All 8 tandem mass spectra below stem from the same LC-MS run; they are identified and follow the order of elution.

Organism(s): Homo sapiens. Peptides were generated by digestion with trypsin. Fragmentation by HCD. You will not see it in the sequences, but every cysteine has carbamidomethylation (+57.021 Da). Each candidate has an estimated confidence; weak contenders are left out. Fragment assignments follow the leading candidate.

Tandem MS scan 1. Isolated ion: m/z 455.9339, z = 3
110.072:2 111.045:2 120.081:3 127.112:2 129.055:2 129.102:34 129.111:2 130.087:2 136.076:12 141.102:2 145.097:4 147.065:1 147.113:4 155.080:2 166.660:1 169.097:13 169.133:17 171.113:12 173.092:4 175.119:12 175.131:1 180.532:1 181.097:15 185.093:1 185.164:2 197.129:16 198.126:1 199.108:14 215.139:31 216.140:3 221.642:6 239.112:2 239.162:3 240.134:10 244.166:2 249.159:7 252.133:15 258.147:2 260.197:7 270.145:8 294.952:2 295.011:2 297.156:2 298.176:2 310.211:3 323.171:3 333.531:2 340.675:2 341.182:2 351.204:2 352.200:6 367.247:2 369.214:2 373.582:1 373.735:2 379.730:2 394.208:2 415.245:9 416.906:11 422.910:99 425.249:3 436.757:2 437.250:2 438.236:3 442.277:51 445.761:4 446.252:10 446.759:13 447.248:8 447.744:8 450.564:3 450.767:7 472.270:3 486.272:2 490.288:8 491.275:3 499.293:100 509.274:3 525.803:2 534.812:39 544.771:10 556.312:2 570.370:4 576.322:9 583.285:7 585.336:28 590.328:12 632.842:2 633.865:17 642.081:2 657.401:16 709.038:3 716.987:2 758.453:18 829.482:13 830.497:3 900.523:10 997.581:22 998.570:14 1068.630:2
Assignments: 175.119 y1 +R; 442.277 y4 +PGL; 221.642 y4^2+; 570.370 y5 +K; 657.401 y6 +S; 758.453 y7 +T; 379.730 y7^2+; 829.482 y8 +A; 415.245 y8^2+; 900.523 y9 +A; 450.767 y9^2+; 997.581 y10 +P; 499.293 y10^2+; 534.812 y11^2+ +A; 585.336 y12^2+ +T; 633.865 y13^2+ +P; 422.910 y13^3+; 197.129 b2 +VP; 298.176 b3 +T; 369.214 b4 +A; 425.249 y4-NH3; 490.288 y10-H2O^2+; 525.803 y11-H2O^2+; 351.204 b4-H2O; 590.328 b7-H2O; 169.133 a2; 141.102 AP-CO internal; 145.097 TA-CO internal; 155.080 PG internal; 169.097 AP internal; 171.113 GL internal; 173.092 TA internal; 181.097 PT-H2O internal; 199.108 PT internal; 240.134 APA internal; 252.133 PTA-H2O internal; 270.145 PTA internal; 341.182 TAPA internal; 438.236 PTAPA internal; 509.274 PTAPAA internal; 556.312 PAATSK internal
Suggested sequence: VPTAPAATSKPGLR [firm, 99%]

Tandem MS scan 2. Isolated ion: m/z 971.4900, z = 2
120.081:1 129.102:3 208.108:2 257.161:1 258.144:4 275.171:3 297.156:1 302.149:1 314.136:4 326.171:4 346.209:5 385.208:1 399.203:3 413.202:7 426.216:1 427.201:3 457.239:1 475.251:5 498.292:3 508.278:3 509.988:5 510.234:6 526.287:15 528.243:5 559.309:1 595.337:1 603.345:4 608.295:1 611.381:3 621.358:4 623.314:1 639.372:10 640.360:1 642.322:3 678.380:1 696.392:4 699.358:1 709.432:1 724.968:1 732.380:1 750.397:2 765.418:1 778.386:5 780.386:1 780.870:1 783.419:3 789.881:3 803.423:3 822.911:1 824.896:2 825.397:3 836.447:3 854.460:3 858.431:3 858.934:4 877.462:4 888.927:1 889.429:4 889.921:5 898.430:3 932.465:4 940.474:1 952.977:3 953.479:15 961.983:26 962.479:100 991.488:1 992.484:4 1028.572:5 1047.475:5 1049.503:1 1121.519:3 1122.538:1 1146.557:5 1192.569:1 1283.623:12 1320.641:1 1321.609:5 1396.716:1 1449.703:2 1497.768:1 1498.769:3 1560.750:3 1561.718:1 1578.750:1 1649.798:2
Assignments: 275.171 y2 +QK; 346.209 y3 +A; 475.251 y4 +E; 603.345 y5 +K; 732.380 y6 +E; 803.423 y7 +A; 932.465 y8 +E; 1146.557 y10 +VD; 1283.623 y11 +H; 642.322 y11^2+; 1396.716 y12 +I; 1497.768 y13 +T; 822.911 y14^2+ +F; 858.431 y15^2+ +A; 297.156 b3 +QPA; 129.102 y1-H2O; 257.161 y2-H2O; 258.144 y2-NH3; 457.239 y4-H2O; 208.108 b2-H2O; 426.216 b4-H2O; 427.201 b4-NH3; 528.243 b5-NH3; 778.386 b7-NH3; 877.462 b8-NH3; 991.488 b9-H2O; 992.484 b9-NH3; 1121.519 b10-NH3; 1192.569 b11-NH3; 1320.641 b12-H2O; 1321.609 b12-NH3; 1449.703 b13-NH3; 1578.750 b14-NH3; 789.881 b14-NH3^2+; 1649.798 b15-NH3; 824.896 b15-H2O^2+; 825.397 b15-NH3^2+; 888.927 b16-H2O^2+; 889.429 b16-NH3^2+; 961.983 precursor-H2O^2+; 962.479 precursor-NH3^2+; 120.081 immonium F; 858.934 y15^2+ 13C; 1498.769 y13 13C
Suggested sequence: QPAFTIHVDEAEKEAQK with an M+1 precursor [good, 90%]

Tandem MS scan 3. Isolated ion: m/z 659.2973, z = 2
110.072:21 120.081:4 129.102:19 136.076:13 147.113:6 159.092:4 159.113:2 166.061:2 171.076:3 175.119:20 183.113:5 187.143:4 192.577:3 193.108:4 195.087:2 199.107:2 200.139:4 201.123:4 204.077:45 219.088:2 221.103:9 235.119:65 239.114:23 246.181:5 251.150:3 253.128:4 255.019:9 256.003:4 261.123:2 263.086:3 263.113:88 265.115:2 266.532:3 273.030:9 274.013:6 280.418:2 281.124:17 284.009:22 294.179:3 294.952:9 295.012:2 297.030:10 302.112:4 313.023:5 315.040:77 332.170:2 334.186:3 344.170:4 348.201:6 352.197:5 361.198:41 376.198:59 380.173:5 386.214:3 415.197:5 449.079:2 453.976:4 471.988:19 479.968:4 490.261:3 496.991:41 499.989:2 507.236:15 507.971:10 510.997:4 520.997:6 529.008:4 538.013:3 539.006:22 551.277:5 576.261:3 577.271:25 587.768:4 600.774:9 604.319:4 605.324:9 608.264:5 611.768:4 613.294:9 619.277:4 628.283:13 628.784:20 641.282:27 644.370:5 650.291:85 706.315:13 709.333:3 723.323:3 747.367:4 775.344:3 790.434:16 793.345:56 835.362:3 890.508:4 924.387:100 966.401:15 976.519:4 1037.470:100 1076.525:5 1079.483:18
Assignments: 175.119 y1 +R; 361.198 y2 +W; 577.271 y4 +SE; 706.315 y5 +E; 793.345 y6 +S; 924.387 y7 +M; 1037.470 y8 +L; 587.768 y9^2+ +H; 281.124 b2 +[Acetyl]-TH; 344.170 y2-NH3; 263.113 b2-H2O; 376.198 b3-H2O; 507.236 b4-H2O; 253.128 a2; 650.291 precursor-H2O^2+; 251.150 HL internal; 110.072 immonium H; 159.092 immonium W
Suggested sequence: [Acetyl]-THLMSESEWR [firm, 99%]

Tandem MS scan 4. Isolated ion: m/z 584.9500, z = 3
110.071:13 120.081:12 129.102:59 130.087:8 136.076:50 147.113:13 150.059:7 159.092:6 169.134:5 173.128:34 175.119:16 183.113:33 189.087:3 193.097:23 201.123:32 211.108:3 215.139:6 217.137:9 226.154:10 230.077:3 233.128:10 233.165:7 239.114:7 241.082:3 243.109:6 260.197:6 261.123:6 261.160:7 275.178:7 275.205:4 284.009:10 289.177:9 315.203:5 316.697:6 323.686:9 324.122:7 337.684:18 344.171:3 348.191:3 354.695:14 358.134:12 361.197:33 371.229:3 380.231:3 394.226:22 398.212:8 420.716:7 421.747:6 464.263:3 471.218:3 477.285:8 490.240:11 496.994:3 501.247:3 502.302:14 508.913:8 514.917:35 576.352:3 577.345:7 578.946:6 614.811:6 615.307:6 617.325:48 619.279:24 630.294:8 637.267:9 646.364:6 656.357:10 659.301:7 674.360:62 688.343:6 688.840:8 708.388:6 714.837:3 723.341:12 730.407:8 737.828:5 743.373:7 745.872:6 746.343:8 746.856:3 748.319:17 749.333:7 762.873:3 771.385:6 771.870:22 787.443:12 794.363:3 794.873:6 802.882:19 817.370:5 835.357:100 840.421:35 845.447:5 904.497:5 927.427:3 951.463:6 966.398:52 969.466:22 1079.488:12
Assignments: 175.119 y1 +R; 361.197 y2 +W; 490.240 y3 +E; 619.279 y4 +E; 748.319 y5 +E; 835.357 y6 +S; 966.398 y7 +M; 1079.488 y8 +L; 659.301 y10^2+ +TH; 723.341 y11^2+ +K; 771.870 y12^2+ +P; 514.917 y12^3+; 211.108 b2 +[Gln->pyro-Glu]-QV; 674.360 b6; 337.684 b6^2+; 787.443 b7 +L; 394.226 b7^2+; 344.171 y2-NH3; 714.837 y11-NH3^2+; 762.873 y12-H2O^2+; 193.097 b2-H2O; 656.357 b6-H2O; 183.113 a2; 646.364 a6; 578.946 precursor-H2O^3+; 226.154 PK internal; 239.114 TH internal; 464.263 PKTH internal; 577.345 PKTHL internal; 708.388 PKTHLM internal; 110.071 immonium H; 159.092 immonium W
Suggested sequence: [Gln->pyro-Glu]-QVPKTHLMSEEEWR [firm, 99%]

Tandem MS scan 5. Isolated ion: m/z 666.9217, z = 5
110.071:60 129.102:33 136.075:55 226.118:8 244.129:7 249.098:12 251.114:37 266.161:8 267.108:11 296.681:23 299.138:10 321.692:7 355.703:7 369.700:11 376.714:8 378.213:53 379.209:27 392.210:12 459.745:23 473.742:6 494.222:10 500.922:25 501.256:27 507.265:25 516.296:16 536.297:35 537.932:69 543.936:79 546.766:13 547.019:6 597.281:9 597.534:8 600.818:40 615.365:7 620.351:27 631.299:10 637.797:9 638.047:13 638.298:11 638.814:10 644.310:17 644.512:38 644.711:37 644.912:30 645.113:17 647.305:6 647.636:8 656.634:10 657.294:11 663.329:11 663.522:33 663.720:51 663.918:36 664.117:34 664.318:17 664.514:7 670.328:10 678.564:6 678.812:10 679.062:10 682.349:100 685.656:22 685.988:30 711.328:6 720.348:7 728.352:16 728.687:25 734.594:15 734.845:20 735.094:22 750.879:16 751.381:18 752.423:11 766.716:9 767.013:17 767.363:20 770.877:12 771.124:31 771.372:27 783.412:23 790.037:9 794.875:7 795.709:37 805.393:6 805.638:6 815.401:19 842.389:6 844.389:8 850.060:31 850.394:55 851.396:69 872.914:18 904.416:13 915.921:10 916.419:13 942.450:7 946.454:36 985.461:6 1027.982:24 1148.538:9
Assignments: 516.296 y4; 615.365 y5 +V; 752.423 y6 +H; 376.714 y6^2+; 536.297 y8^2+ +YR; 600.818 y9^2+ +E; 682.349 y10^2+ +Y; 750.879 y11^2+ +H; 500.922 y11^3+; 815.401 y12^2+ +E; 543.936 y12^3+; 872.914 y13^2+ +D; 946.454 y14^2+ +F; 631.299 y14^3+; 1027.982 y15^2+ +Y; 685.656 y15^3+; 728.352 y16^3+ +K; 795.709 y18^3+ +SD; 850.060 y19^3+ +Y; 904.416 y20^3+ +Y; 644.310 y24^5+; 251.114 b2 +[Acetyl]-AH; 379.209 b3 +K; 507.265 b4 +Q; 620.351 b5 +I; 783.412 b6 +Y; 392.210 b6^2+; 473.742 b7^2+ +Y; 1148.538 b9 +SD; 638.814 b10^2+ +K; 720.348 b11^2+ +Y; 851.396 b13^2+ +FD; 915.921 b14^2+ +E; 656.634 b15^3+ +H; 842.389 b13-H2O^2+; 244.129 DK internal; 249.098 EH-H2O internal; 266.161 HK internal; 267.108 EH internal; 494.222 YSDK internal; 110.071 immonium H; 136.075 immonium Y; 501.256 y11^3+ 13C; 644.512 y24^5+ 13C; 644.711 y24^5+ 13C2; 644.912 y24^5+ 13C3; 685.988 y15^3+ 13C; 728.687 y16^3+ 13C; 751.381 y11^2+ 13C; 850.394 y19^3+ 13C; 916.419 b14^2+ 13C
Suggested sequence: [Acetyl]-AHKQIYYSDKYFDEHYEYRHVMLPR [firm, 99%]

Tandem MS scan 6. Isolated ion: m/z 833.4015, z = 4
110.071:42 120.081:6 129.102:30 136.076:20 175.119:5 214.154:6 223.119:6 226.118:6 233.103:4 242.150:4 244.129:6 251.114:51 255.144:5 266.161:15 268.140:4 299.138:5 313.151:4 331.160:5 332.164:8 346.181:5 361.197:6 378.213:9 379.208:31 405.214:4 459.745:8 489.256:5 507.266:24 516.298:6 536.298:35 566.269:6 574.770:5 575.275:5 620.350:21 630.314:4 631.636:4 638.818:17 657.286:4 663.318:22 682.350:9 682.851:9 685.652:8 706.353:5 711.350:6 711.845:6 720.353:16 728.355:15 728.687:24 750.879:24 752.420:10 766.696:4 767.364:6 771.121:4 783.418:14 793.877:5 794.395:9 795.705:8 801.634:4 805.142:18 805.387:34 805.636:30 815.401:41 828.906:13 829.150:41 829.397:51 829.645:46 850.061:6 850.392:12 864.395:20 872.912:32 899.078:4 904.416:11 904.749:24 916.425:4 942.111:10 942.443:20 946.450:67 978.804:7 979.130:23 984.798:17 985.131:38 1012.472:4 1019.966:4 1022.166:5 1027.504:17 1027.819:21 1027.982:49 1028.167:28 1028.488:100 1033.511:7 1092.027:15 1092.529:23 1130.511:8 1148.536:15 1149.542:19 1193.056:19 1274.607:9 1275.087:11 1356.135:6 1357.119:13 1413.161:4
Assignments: 175.119 y1 +R; 516.298 y4 +MLP; 752.420 y6 +HV; 536.298 y8^2+ +YR; 682.350 y10^2+ +YE; 750.879 y11^2+ +H; 815.401 y12^2+ +E; 872.912 y13^2+ +D; 946.450 y14^2+ +F; 1027.982 y15^2+ +Y; 685.652 y15^3+; 1092.027 y16^2+ +K; 728.355 y16^3+; 1149.542 y17^2+ +D; 766.696 y17^3+; 1193.056 y18^2+ +S; 795.705 y18^3+; 850.061 y19^3+ +Y; 904.416 y20^3+ +Y; 942.111 y21^3+ +I; 984.798 y22^3+ +Q; 1027.504 y23^3+ +K; 805.142 y24^4+ +H; 251.114 b2 +[Acetyl]-AH; 379.208 b3 +K; 507.266 b4 +Q; 620.350 b5 +I; 783.418 b6 +Y; 1033.511 b8 +YS; 1148.536 b9 +D; 574.770 b9^2+; 638.818 b10^2+ +K; 720.353 b11^2+ +Y; 793.877 b12^2+ +F; 1130.511 b17^2+; 255.144 y2-NH3; 864.395 y13-NH3^2+; 233.103 b2-H2O; 361.197 b3-H2O; 489.256 b4-H2O; 711.350 b11-H2O^2+; 711.845 b11-NH3^2+; 223.119 a2; 828.906 precursor-H2O^4+; 829.150 precursor-NH3^4+; 214.154 QI-CO internal; 242.150 QI internal; 244.129 DK internal; 266.161 HK internal; 313.151 SDK-H2O internal; 331.160 SDK internal; 405.214 QIY internal; 110.071 immonium H; 120.081 immonium F; 136.076 immonium Y; 575.275 b9^2+ 13C; 682.851 y10^2+ 13C; 728.687 y16^3+ 13C; 805.387 y24^4+ 13C; 805.636 y24^4+ 13C2; 829.397 precursor-NH3^4+ 13C; 829.645 precursor-NH3^4+ 13C2; 850.392 y19^3+ 13C; 904.749 y20^3+ 13C; 942.443 y21^3+ 13C; 985.131 y22^3+ 13C; 1028.488 y15^2+ 13C; 1092.529 y16^2+ 13C
Suggested sequence: [Acetyl]-AHKQIYYSDKYFDEHYEYRHVMLPR [firm, 99%]

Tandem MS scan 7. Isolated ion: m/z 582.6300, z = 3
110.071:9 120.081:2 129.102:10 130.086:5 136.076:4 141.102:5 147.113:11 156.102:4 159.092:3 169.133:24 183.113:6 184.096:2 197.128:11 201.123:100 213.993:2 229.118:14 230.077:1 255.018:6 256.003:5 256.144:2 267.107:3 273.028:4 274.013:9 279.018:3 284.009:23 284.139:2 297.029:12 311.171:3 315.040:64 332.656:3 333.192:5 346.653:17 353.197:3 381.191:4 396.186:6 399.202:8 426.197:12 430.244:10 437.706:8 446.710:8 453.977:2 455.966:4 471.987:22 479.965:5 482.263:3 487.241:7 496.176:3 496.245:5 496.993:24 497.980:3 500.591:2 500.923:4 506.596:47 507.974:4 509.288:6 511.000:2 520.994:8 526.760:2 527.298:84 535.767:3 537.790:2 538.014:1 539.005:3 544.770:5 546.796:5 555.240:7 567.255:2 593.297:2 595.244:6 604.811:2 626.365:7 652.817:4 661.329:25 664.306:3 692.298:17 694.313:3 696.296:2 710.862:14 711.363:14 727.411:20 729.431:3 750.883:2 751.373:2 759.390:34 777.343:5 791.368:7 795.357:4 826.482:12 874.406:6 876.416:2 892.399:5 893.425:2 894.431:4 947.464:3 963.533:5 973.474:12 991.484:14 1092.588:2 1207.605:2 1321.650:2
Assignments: 147.113 y1 +K; 333.192 y2 +W; 430.244 y3 +P; 527.298 y4 +P; 626.365 y5 +V; 727.411 y6 +T; 826.482 y7 +V; 963.533 y8 +H; 1092.588 y9 +E; 546.796 y9^2+; 1207.605 y10 +D; 1321.650 y11 +N; 661.329 y11^2+; 710.862 y12^2+ +V; 759.390 y13^2+ +P; 506.596 y13^3+; 229.118 b2 +DL; 129.102 y1-H2O; 130.086 y1-NH3; 509.288 y4-H2O; 537.790 y9-H2O^2+; 652.817 y11-NH3^2+; 750.883 y13-NH3^2+; 201.123 a2; 311.171 PVN internal; 381.191 PPW internal; 426.197 PVND internal; 496.176 NDEH internal; 555.240 PVNDE internal; 692.298 PVNDEH internal; 110.071 immonium H; 159.092 immonium W; 711.363 y12^2+ 13C
Suggested sequence: DLPVNDEHVTVPPWK [firm, 99%]

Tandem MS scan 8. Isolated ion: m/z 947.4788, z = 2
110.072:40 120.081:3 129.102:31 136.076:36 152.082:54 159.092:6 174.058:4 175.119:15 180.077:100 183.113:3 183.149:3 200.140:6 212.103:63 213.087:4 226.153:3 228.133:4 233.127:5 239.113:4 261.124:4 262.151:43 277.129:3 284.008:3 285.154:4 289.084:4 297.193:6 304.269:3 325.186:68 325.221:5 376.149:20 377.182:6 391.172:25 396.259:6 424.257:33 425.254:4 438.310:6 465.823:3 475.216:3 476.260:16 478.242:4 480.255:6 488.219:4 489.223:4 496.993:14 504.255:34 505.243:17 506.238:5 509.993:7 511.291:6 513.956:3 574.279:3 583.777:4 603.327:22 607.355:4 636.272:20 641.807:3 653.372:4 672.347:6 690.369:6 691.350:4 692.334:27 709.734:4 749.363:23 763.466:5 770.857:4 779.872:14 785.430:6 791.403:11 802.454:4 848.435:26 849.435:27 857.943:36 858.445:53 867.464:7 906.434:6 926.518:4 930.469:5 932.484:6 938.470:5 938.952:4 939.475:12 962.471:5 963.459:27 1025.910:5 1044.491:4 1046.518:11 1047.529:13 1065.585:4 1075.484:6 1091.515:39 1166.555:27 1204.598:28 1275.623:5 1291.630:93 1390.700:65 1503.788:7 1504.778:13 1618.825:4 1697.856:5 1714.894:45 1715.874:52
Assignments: 175.119 y1 +R; 262.151 y2 +S; 377.182 y3 +D; 505.243 y4 +Q; 636.272 y5 +M; 749.363 y6 +L; 848.435 y7 +V; 963.459 y8 +D; 1091.515 y9 +Q; 1204.598 y10 +L; 1291.630 y11 +S; 1390.700 y12 +V; 1503.788 y13 +I; 1714.894 y15 +PN; 857.943 y15^2+; 180.077 b1 +[Acetyl]-H; 277.129 b2 +P; 391.172 b3 +N; 504.255 b4 +I; 603.327 b5 +V; 690.369 b6 +S; 1046.518 b9 +LQD; 488.219 y4-NH3; 1697.856 y15-NH3; 849.435 y15-NH3^2+; 672.347 b6-H2O; 785.430 b7-H2O; 152.082 a1; 476.260 a4; 938.470 precursor-H2O^2+; 938.952 precursor-NH3^2+; 200.140 NI-CO internal; 212.103 PN internal; 228.133 NI internal; 325.186 PNI internal; 424.257 PNIV internal; 511.291 PNIVS internal; 110.072 immonium H; 858.445 y15^2+ 13C; 1047.529 b9 13C
Suggested sequence: [Acetyl]-HPNIVSLQDVLMQDSR [firm, 99%]